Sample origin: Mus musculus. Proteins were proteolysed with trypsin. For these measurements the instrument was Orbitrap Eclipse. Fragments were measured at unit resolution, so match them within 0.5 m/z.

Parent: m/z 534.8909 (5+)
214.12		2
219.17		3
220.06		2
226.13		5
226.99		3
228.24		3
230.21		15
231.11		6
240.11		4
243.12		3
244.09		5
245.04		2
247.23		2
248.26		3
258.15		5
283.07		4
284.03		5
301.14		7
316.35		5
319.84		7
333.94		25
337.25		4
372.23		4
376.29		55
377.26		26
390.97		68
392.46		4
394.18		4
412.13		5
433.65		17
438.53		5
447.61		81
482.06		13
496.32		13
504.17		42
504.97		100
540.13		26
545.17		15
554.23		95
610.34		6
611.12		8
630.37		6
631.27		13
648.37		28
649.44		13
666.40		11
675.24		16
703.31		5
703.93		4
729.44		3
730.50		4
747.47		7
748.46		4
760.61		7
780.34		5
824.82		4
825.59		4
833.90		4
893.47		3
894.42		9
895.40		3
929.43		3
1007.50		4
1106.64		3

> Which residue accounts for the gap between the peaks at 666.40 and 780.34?
The gap comes to 113.94. The residue that fits is asparagine (N), residue mass 114.04.

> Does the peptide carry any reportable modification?
Yes, modified as follows: a TMT 6/10/11-plex tag on the N-terminus and a TMT 6/10/11-plex tag on K20.

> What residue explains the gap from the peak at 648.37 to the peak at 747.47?
With a residue mass of 99.07, valine (V) matches the gap of 99.10.

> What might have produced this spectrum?
[TMT6plex]-LGEHNINVLEGNEQFVNSAK[TMT6plex]
Confidence in the match: near certain, 99%
Alternative assignments: -

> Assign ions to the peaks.
554.23 (b8++); 447.61 (b6++ or y6++); 390.97 (b5++); 376.29 (y1); 504.17 (b7++); 648.37 (y4); 333.94 (b4++); 675.24 (b10++); 649.44 (y4 M+1); 666.40 (b4); 894.42 (y6); 760.61 (b12++); 747.47 (y5); 610.34 (b9++); 630.37 (y4-H2O); 780.34 (b5); 1007.50 (b7); 748.46 (y5 M+1); 372.23 (a2); 1106.64 (b8); 729.44 (y5-H2O); 893.47 (b6); 895.40 (y6 M+1)

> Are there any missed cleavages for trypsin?
None.

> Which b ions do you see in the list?
b4, b5, b6, b7, b8, b9, b10 and b12.

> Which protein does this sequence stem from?
Trypsin-4 (Try4, Q9R0T7), residues 73 to 92; number of other genes with the same peptide: 1.

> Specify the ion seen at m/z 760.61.
m/z 760.61 is b12++: the first 12 residues (LGEHNINVLEGN), charge 2+.